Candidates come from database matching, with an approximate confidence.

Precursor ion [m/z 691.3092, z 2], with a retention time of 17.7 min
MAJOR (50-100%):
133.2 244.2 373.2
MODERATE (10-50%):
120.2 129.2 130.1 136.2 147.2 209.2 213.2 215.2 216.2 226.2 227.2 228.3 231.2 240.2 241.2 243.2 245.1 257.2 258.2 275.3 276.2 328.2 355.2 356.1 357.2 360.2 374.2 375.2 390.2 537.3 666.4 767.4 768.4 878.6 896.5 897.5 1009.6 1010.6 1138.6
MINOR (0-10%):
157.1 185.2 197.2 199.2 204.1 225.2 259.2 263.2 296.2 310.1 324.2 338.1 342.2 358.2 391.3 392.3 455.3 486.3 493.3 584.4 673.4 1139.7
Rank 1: DQEIETEFDQK (confidence 0.99)
Modified residues: none
Explained intensity: 60%
Bonds covered: 9 of 10
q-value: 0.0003
Measured neutral mass: 1380.604 Da
Order taken from the database: D1-Q2
Peaks accounted for: imm(F) 120.2 | y1-H2O 129.2 | y1 147.2 | b2-H2O 226.2 | b2-NH3 227.2 | b2 244.2 | y2-H2O 257.2 | y2-NH3 258.2 | y2 275.3 | b3-H2O 355.2 | b3-NH3 356.1 | b3 373.2 | b3 iso1 374.2 | y3 390.2 | y3 iso1 391.3 | b4 486.3 | y4 537.3 | y5 666.4 | y6 767.4 | y6 iso1 768.4 | y7 896.5 | y7 iso1 897.5 | y8 1009.6 | y8 iso1 1010.6 | y9 1138.6 | y9 iso1 1139.7

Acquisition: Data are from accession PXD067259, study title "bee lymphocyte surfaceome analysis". The biological material was derived from Apis mellifera. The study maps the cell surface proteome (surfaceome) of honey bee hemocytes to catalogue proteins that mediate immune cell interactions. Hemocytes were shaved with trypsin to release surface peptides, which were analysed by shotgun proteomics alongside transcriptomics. Conditions of this sample: material: hemocytes; extract: cell-surface tryptic shaving peptides. Proteins were cut into peptides with trypsin. Fragmentation: HCD; instrument: Orbitrap Exploris 240. Fragment m/z values are accurate only to about 0.5.